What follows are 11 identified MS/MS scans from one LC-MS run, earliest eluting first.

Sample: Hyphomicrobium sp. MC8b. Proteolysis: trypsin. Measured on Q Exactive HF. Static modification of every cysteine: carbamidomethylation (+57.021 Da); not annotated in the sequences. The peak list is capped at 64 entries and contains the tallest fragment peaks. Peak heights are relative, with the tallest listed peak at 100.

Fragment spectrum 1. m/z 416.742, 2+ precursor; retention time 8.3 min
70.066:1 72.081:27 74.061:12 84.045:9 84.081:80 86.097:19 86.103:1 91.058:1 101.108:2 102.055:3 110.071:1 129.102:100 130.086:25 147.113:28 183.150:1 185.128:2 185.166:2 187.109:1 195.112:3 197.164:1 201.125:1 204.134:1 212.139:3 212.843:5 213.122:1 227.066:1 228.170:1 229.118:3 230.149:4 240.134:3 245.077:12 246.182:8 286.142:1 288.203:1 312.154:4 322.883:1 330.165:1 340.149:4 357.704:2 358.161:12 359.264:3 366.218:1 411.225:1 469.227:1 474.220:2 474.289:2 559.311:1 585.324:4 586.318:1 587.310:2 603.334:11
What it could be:
1. TKEDLVK (0.99)
Calculated mass: 831.4702 Da
Peak identities:
70.066 1 n/a
72.081 27 Imm-V
74.061 12 a1
84.045 9 Imm-E-H2O
84.081 80 Imm-K-NH3
86.097 19 Imm-L/I
86.103 1 n/a
91.058 1 n/a
101.108 2 Imm-K
102.055 3 Imm-E
110.071 1 n/a
129.102 100 y1-H2O
130.086 25 y1-NH3
147.113 28 y1
183.150 1 n/a
185.128 2 n/a
185.166 2 n/a
187.109 1 n/a
195.112 3 n/a
197.164 1 n/a
201.125 1 n/a
204.134 1 n/a
212.139 3 b2-H2O
212.843 5 n/a
213.122 1 b2-NH3
227.066 1 n/a
228.170 1 y2-H2O
229.118 3 n/a
230.149 4 b2
240.134 3 n/a
245.077 12 n/a
246.182 8 y2
286.142 1 n/a
288.203 1 n/a
312.154 4 n/a
322.883 1 n/a
330.165 1 n/a
340.149 4 int(EDL-H2O)
357.704 2 y6-NH3(2+)
358.161 12 int(EDL)
359.264 3 y3
366.218 1 y6(2+)
411.225 1 n/a
469.227 1 n/a
474.220 2 b4
474.289 2 y4
559.311 1 a5
585.324 4 y5-H2O
586.318 1 y5-NH3
587.310 2 b5
603.334 11 y5

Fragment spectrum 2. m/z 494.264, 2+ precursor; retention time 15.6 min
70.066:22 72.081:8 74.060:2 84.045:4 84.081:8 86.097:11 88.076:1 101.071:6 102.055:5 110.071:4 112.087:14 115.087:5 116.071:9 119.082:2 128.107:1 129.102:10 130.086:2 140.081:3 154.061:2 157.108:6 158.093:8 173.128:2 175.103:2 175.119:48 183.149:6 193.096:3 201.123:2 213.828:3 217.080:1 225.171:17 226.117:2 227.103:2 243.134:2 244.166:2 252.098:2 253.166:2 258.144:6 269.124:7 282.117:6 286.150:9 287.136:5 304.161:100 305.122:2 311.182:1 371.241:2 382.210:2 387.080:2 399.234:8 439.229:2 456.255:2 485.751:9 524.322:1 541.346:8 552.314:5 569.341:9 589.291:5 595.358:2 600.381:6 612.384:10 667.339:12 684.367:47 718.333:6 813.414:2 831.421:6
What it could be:
1. RIEGIDER (0.99)
Calculated mass: 986.5145 Da
Peak identities:
70.066 22 n/a
72.081 8 n/a
74.060 2 n/a
84.045 4 Imm-E-H2O
84.081 8 n/a
86.097 11 Imm-L/I
88.076 1 n/a
101.071 6 n/a
102.055 5 Imm-E
110.071 4 n/a
112.087 14 Imm-R-NH3
115.087 5 n/a
116.071 9 n/a
119.082 2 n/a
128.107 1 n/a
129.102 10 n/a
130.086 2 n/a
140.081 3 n/a
154.061 2 n/a
157.108 6 y1-H2O
158.093 8 y1-NH3
173.128 2 n/a
175.103 2 n/a
175.119 48 y1
183.149 6 n/a
193.096 3 n/a
201.123 2 n/a
213.828 3 n/a
217.080 1 n/a
225.171 17 n/a
226.117 2 n/a
227.103 2 n/a
243.134 2 int(IE)
244.166 2 n/a
252.098 2 n/a
253.166 2 b2-NH3
258.144 6 n/a
269.124 7 n/a
282.117 6 n/a
286.150 9 y2-H2O
287.136 5 y2-NH3
304.161 100 y2
305.122 2 n/a
311.182 1 n/a
371.241 2 a3
382.210 2 b3-NH3
387.080 2 n/a
399.234 8 b3
439.229 2 b4-NH3
456.255 2 b4
485.751 9 prec-NH3(2+)
524.322 1 n/a
541.346 8 a5
552.314 5 b5-NH3
569.341 9 b5
589.291 5 y5
595.358 2 n/a
600.381 6 n/a
612.384 10 n/a
667.339 12 b6-NH3
684.367 47 b6
718.333 6 y6
813.414 2 b7
831.421 6 y7

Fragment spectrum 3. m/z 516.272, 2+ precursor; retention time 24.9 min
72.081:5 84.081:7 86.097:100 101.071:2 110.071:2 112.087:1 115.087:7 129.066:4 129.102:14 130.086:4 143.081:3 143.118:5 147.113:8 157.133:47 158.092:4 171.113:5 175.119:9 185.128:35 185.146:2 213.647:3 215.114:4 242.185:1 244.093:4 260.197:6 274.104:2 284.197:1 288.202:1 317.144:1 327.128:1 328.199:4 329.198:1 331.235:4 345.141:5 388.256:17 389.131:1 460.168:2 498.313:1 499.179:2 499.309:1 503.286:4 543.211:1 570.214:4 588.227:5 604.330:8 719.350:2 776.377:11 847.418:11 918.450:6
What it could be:
1. LAAGDTDGALK (0.99)
Calculated mass: 1030.5295 Da
Peak identities:
72.081 5 n/a
84.081 7 Imm-K-NH3
86.097 100 Imm-L/I
101.071 2 int(AG-CO)
110.071 2 n/a
112.087 1 n/a
115.087 7 int(AA-CO)
129.066 4 int(AG)
129.102 14 y1-H2O
130.086 4 y1-NH3
143.081 3 int(AA)
143.118 5 n/a
147.113 8 y1
157.133 47 a2
158.092 4 n/a
171.113 5 n/a
175.119 9 n/a
185.128 35 b2
185.146 2 n/a
213.647 3 n/a
215.114 4 n/a
242.185 1 y2-H2O
244.093 4 int(AGD)
260.197 6 y2
274.104 2 int(GDT)
284.197 1 n/a
288.202 1 n/a
317.144 1 n/a
327.128 1 n/a
328.199 4 n/a
329.198 1 n/a
331.235 4 y3
345.141 5 int(AGDT)
388.256 17 y4
389.131 1 int(GDTD)
460.168 2 n/a
498.313 1 n/a
499.179 2 n/a
499.309 1 n/a
503.286 4 y5
543.211 1 n/a
570.214 4 n/a
588.227 5 n/a
604.330 8 y6
719.350 2 y7
776.377 11 y8
847.418 11 y9
918.450 6 y10

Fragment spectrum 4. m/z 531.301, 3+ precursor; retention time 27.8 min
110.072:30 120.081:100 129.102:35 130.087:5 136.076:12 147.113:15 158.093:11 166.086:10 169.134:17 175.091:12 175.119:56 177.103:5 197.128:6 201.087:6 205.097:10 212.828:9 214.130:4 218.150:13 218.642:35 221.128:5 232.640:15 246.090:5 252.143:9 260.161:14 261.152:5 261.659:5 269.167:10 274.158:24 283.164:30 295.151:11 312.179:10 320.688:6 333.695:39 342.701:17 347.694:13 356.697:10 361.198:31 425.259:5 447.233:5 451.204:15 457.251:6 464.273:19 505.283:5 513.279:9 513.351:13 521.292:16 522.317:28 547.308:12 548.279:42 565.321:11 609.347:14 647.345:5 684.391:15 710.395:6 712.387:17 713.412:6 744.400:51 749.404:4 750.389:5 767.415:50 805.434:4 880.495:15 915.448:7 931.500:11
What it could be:
1. GRIHTFIGTSPLHR (0.99)
Calculated mass: 1590.8743 Da
Peak identities:
110.072 30 Imm-H
120.081 100 Imm-F
129.102 35 n/a
130.087 5 n/a
136.076 12 n/a
147.113 15 n/a
158.093 11 y1-NH3
166.086 10 n/a
169.134 17 n/a
175.091 12 n/a
175.119 56 y1
177.103 5 n/a
197.128 6 n/a
201.087 6 n/a
205.097 10 n/a
212.828 9 n/a
214.130 4 b2
218.150 13 n/a
218.642 35 n/a
221.128 5 n/a
232.640 15 b4(2+)
246.090 5 n/a
252.143 9 n/a
260.161 14 n/a
261.152 5 n/a
261.659 5 y4(2+)
269.167 10 n/a
274.158 24 b5-H2O(2+)
283.164 30 b5(2+)
295.151 11 y2-NH3
312.179 10 y2
320.688 6 n/a
333.695 39 n/a
342.701 17 n/a
347.694 13 b6-H2O(2+)
356.697 10 b6(2+)
361.198 31 n/a
425.259 5 y3
447.233 5 n/a
451.204 15 n/a
457.251 6 n/a
464.273 19 b4
505.283 5 y4-NH3
513.279 9 n/a
513.351 13 n/a
521.292 16 n/a
522.317 28 y4
547.308 12 b5-H2O
548.279 42 n/a
565.321 11 b5
609.347 14 y5
647.345 5 n/a
684.391 15 a6
710.395 6 y6
712.387 17 b6
713.412 6 n/a
744.400 51 n/a
749.404 4 y7-H2O
750.389 5 y7-NH3
767.415 50 y7
805.434 4 n/a
880.495 15 y8
915.448 7 n/a
931.500 11 n/a

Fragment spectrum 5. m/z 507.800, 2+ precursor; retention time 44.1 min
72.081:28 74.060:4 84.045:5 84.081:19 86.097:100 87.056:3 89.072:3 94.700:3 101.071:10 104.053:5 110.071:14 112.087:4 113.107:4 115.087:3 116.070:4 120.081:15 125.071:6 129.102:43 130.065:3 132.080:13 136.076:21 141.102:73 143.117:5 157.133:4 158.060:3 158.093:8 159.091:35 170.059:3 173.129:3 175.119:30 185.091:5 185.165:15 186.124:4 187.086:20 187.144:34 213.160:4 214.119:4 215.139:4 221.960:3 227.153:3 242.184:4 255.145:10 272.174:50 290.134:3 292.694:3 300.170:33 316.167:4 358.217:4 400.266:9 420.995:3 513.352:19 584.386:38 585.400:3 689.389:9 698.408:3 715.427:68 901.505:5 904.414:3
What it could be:
1. LWMALKPR (0.99)
Calculated mass: 1013.5844 Da
Peak identities:
72.081 28 n/a
74.060 4 n/a
84.045 5 n/a
84.081 19 Imm-K-NH3
86.097 100 Imm-L/I
87.056 3 n/a
89.072 3 n/a
94.700 3 n/a
101.071 10 n/a
104.053 5 Imm-M
110.071 14 n/a
112.087 4 Imm-R-NH3
113.107 4 n/a
115.087 3 n/a
116.070 4 n/a
120.081 15 n/a
125.071 6 n/a
129.102 43 n/a
130.065 3 n/a
132.080 13 n/a
136.076 21 n/a
141.102 73 n/a
143.117 5 n/a
157.133 4 n/a
158.060 3 n/a
158.093 8 y1-NH3
159.091 35 Imm-W
170.059 3 n/a
173.129 3 n/a
175.119 30 y1
185.091 5 n/a
185.165 15 n/a
186.124 4 n/a
187.086 20 n/a
187.144 34 n/a
213.160 4 n/a
214.119 4 n/a
215.139 4 n/a
221.960 3 n/a
227.153 3 n/a
242.184 4 int(LK)
255.145 10 y2-NH3
272.174 50 y2
290.134 3 n/a
292.694 3 y5(2+)
300.170 33 b2
316.167 4 int(MAL)
358.217 4 y6(2+)
400.266 9 y3
420.995 3 n/a
513.352 19 y4
584.386 38 y5
585.400 3 n/a
689.389 9 n/a
698.408 3 y6-NH3
715.427 68 y6
901.505 5 y7
904.414 3 n/a

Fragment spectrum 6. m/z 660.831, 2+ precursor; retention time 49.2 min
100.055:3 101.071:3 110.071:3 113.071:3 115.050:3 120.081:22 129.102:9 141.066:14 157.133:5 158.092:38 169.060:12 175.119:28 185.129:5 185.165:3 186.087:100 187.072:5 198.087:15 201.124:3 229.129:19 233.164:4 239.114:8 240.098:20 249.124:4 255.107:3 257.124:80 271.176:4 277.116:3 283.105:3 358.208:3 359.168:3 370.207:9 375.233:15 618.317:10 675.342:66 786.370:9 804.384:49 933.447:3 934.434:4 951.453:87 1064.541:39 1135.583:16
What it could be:
1. NAALFEGGGESLR (0.99)
Calculated mass: 1319.6470 Da
Peak identities:
100.055 3 n/a
101.071 3 n/a
110.071 3 n/a
113.071 3 n/a
115.050 3 int(GG)
120.081 22 Imm-F
129.102 9 n/a
141.066 14 n/a
157.133 5 int(AL-CO)
158.092 38 a2
169.060 12 b2-NH3
175.119 28 y1
185.129 5 int(AL)
185.165 3 n/a
186.087 100 b2
187.072 5 int(EG)
198.087 15 n/a
201.124 3 int(SL)
229.129 19 a3
233.164 4 n/a
239.114 8 b3-H2O
240.098 20 b3-NH3
249.124 4 int(FE-CO)
255.107 3 n/a
257.124 80 b3
271.176 4 y2-NH3
277.116 3 int(FE)
283.105 3 n/a
358.208 3 y3-NH3
359.168 3 n/a
370.207 9 b4
375.233 15 y3
618.317 10 y6
675.342 66 y7
786.370 9 y8-H2O
804.384 49 y8
933.447 3 y9-H2O
934.434 4 y9-NH3
951.453 87 y9
1064.541 39 y10
1135.583 16 y11

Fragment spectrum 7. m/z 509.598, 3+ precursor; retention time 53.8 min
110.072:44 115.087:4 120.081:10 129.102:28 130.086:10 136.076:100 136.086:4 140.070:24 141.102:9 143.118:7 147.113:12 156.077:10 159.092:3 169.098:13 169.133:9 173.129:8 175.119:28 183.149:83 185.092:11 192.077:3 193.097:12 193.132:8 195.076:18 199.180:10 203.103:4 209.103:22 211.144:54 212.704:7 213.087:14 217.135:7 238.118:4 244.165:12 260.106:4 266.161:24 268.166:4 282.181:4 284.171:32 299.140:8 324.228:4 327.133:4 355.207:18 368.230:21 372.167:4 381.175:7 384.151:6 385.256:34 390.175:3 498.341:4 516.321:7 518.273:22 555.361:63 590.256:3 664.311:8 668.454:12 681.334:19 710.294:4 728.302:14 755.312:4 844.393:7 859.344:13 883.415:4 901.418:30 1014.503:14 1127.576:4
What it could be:
1. M[Oxidation]LGHESGMIGLPLR (0.85)
Calculated mass: 1525.7745 Da
Peak identities:
110.072 44 Imm-H
115.087 4 n/a
120.081 10 n/a
129.102 28 n/a
130.086 10 n/a
136.076 100 n/a
136.086 4 n/a
140.070 24 n/a
141.102 9 n/a
143.118 7 n/a
147.113 12 n/a
156.077 10 n/a
159.092 3 n/a
169.098 13 n/a
169.133 9 n/a
173.129 8 n/a
175.119 28 y1
183.149 83 n/a
185.092 11 n/a
192.077 3 n/a
193.097 12 n/a
193.132 8 y3(2+)
195.076 18 n/a
199.180 10 n/a
203.103 4 n/a
209.103 22 n/a
211.144 54 n/a
212.704 7 n/a
213.087 14 n/a
217.135 7 n/a
238.118 4 n/a
244.165 12 n/a
260.106 4 n/a
266.161 24 n/a
268.166 4 int(GLP)
282.181 4 n/a
284.171 32 n/a
299.140 8 n/a
324.228 4 int(LPL)
327.133 4 n/a
355.207 18 n/a
368.230 21 y3-NH3
372.167 4 n/a
381.175 7 n/a
384.151 6 n/a
385.256 34 y3
390.175 3 n/a
498.341 4 y4
516.321 7 n/a
518.273 22 n/a
555.361 63 y5
590.256 3 n/a
664.311 8 n/a
668.454 12 n/a
681.334 19 n/a
710.294 4 b7-H2O
728.302 14 b7
755.312 4 n/a
844.393 7 n/a
859.344 13 b8
883.415 4 n/a
901.418 30 n/a
1014.503 14 n/a
1127.576 4 n/a

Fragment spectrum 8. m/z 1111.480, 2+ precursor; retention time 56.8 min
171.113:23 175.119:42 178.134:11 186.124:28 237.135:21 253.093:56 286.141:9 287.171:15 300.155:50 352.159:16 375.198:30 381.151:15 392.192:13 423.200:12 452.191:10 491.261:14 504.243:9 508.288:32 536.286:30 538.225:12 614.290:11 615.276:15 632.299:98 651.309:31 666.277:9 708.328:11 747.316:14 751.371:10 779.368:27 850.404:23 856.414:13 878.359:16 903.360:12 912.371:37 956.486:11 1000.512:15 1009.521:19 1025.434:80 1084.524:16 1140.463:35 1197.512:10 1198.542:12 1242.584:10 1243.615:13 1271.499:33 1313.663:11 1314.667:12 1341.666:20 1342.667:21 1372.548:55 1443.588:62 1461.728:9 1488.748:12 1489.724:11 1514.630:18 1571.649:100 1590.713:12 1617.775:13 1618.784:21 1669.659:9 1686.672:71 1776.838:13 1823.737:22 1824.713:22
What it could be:
1. IGEVHDGAATMDFMDQEAER (0.99)
Calculated mass: 2220.9416 Da
Peak identities:
171.113 23 b2
175.119 42 y1
178.134 11 n/a
186.124 28 n/a
237.135 21 int(VH)
253.093 56 int(HD)
286.141 9 int(GEV)
287.171 15 n/a
300.155 50 b3
352.159 16 int(VHD)
375.198 30 y3
381.151 15 int(HDGA)
392.192 13 n/a
423.200 12 int(GEVH)
452.191 10 n/a
491.261 14 n/a
504.243 9 y4
508.288 32 a5
536.286 30 b5
538.225 12 n/a
614.290 11 y5-H2O
615.276 15 y5-NH3
632.299 98 y5
651.309 31 b6
666.277 9 n/a
708.328 11 b7
747.316 14 n/a
751.371 10 a8
779.368 27 b8
850.404 23 b9
856.414 13 n/a
878.359 16 y7
903.360 12 y16-H2O(2+)
912.371 37 y16(2+)
956.486 11 n/a
1000.512 15 n/a
1009.521 19 n/a
1025.434 80 y8
1084.524 16 n/a
1140.463 35 y9
1197.512 10 b12
1198.542 12 n/a
1242.584 10 n/a
1243.615 13 n/a
1271.499 33 y10
1313.663 11 n/a
1314.667 12 n/a
1341.666 20 n/a
1342.667 21 n/a
1372.548 55 y11
1443.588 62 y12
1461.728 9 n/a
1488.748 12 n/a
1489.724 11 n/a
1514.630 18 y13
1571.649 100 y14
1590.713 12 n/a
1617.775 13 n/a
1618.784 21 n/a
1669.659 9 y15-NH3
1686.672 71 y15
1776.838 13 n/a
1823.737 22 y16
1824.713 22 n/a

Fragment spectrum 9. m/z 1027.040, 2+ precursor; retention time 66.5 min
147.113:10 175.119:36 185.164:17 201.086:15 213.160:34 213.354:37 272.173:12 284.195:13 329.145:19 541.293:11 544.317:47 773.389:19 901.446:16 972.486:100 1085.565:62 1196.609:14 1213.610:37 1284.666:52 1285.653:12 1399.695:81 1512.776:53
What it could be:
1. LVAEQLDAQLAQNDANLAR (0.99)
Calculated mass: 2052.0600 Da
Peak identities:
147.113 10 n/a
175.119 36 y1
185.164 17 a2
201.086 15 int(AE)
213.160 34 b2
213.354 37 n/a
272.173 12 n/a
284.195 13 b3
329.145 19 int(AEQ)
541.293 11 b5
544.317 47 y5
773.389 19 y7
901.446 16 y8
972.486 100 y9
1085.565 62 y10
1196.609 14 y11-NH3
1213.610 37 y11
1284.666 52 y12
1285.653 12 n/a
1399.695 81 y13
1512.776 53 y14

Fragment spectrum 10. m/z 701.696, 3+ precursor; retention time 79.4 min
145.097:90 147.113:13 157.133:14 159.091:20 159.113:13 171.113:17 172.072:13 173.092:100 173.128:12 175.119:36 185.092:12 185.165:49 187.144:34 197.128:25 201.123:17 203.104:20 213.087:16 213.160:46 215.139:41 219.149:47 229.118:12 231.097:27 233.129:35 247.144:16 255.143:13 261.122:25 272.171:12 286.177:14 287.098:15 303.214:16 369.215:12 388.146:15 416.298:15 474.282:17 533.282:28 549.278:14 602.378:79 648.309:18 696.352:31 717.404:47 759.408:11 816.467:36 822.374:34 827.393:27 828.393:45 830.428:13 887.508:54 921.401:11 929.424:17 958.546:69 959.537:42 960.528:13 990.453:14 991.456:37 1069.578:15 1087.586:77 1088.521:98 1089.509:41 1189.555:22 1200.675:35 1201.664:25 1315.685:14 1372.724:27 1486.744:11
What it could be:
1. TALTETNGDIEAAVDWLRK (0.99)
Calculated mass: 2102.0644 Da
Peak identities:
145.097 90 a2
147.113 13 y1
157.133 14 n/a
159.091 20 Imm-W
159.113 13 n/a
171.113 17 n/a
172.072 13 n/a
173.092 100 b2
173.128 12 n/a
175.119 36 n/a
185.092 12 n/a
185.165 49 n/a
187.144 34 n/a
197.128 25 n/a
201.123 17 n/a
203.104 20 n/a
213.087 16 n/a
213.160 46 n/a
215.139 41 n/a
219.149 47 n/a
229.118 12 n/a
231.097 27 n/a
233.129 35 n/a
247.144 16 n/a
255.143 13 n/a
261.122 25 n/a
272.171 12 n/a
286.177 14 b3
287.098 15 int(NGD)
303.214 16 y2
369.215 12 b4-H2O
388.146 15 int(TNGD)
416.298 15 y3
474.282 17 n/a
533.282 28 n/a
549.278 14 n/a
602.378 79 y4
648.309 18 n/a
696.352 31 n/a
717.404 47 y5
759.408 11 n/a
816.467 36 y6
822.374 34 n/a
827.393 27 n/a
828.393 45 n/a
830.428 13 n/a
887.508 54 y7
921.401 11 n/a
929.424 17 n/a
958.546 69 y8
959.537 42 n/a
960.528 13 n/a
990.453 14 n/a
991.456 37 n/a
1069.578 15 y9-H2O
1087.586 77 y9
1088.521 98 n/a
1089.509 41 n/a
1189.555 22 n/a
1200.675 35 y10
1201.664 25 n/a
1315.685 14 y11
1372.724 27 y12
1486.744 11 n/a

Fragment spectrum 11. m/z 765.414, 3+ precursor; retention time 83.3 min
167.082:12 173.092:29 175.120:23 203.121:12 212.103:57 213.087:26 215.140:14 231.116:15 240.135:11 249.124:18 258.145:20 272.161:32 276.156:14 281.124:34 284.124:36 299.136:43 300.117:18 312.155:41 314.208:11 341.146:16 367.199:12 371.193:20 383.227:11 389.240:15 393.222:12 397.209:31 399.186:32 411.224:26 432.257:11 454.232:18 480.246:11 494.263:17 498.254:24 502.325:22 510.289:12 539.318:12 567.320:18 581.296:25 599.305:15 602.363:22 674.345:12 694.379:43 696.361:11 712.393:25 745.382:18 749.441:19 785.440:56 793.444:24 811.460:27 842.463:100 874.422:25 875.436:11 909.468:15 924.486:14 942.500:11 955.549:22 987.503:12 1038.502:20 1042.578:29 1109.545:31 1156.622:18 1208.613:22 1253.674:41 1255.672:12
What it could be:
1. SPDVVTIVMVPNSLGPGELIEK (0.99)
Calculated mass: 2293.2239 Da
Peak identities:
167.082 12 b2-H2O
173.092 29 n/a
175.120 23 n/a
203.121 12 int(VM-CO)
212.103 57 int(PN)
213.087 26 int(PD)
215.140 14 int(TI)
231.116 15 int(VM)
240.135 11 n/a
249.124 18 n/a
258.145 20 y2-H2O
272.161 32 n/a
276.156 14 y2
281.124 34 int(PNS-H2O)
284.124 36 int(PGE)
299.136 43 int(PNS)
300.117 18 b3
312.155 41 int(PDV)
314.208 11 int(VTI)
341.146 16 int(GPGE)
367.199 12 n/a
371.193 20 a4
383.227 11 n/a
389.240 15 y3
393.222 12 y7(2+)
397.209 31 int(PGEL)
399.186 32 b4
411.224 26 int(PDVV)
432.257 11 n/a
454.232 18 n/a
480.246 11 b5-H2O
494.263 17 n/a
498.254 24 b5
502.325 22 y4
510.289 12 int(PGELI)
539.318 12 n/a
567.320 18 n/a
581.296 25 b6-H2O
599.305 15 b6
602.363 22 n/a
674.345 12 n/a
694.379 43 b7-H2O
696.361 11 n/a
712.393 25 b7
745.382 18 n/a
749.441 19 n/a
785.440 56 y7
793.444 24 b8-H2O
811.460 27 b8
842.463 100 y8
874.422 25 n/a
875.436 11 n/a
909.468 15 n/a
924.486 14 b9-H2O
942.500 11 b9
955.549 22 y9
987.503 12 n/a
1038.502 20 n/a
1042.578 29 y10
1109.545 31 n/a
1156.622 18 y11
1208.613 22 n/a
1253.674 41 y12
1255.672 12 n/a